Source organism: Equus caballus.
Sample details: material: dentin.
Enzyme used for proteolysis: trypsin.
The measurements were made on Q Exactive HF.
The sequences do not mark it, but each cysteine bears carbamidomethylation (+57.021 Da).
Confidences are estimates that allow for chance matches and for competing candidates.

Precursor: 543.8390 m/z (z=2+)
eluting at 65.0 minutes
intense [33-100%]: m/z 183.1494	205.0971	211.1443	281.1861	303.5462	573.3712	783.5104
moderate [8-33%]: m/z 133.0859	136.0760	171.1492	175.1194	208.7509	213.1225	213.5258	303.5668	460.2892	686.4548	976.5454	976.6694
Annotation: y1 +R = 175.1194 | y4 +TLA = 460.2892 | y5 +I = 573.3712 | y6 +I = 686.4548 | y7 +P = 783.5104 | b2 +FG = 205.0971 | internal-PI-CO = 183.1494 | internal-PI = 211.1443
Match: FGVPIITLAR
Conf.: near certain, 99%
Formula: C52H87N13O12 | Theoretical neutral mass: 1085.6597 Da | Intensity explained: 66% | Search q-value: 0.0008 | Source protein: Carboxylic ester hydrolase (LOC100050685, A0A9L0SFT5)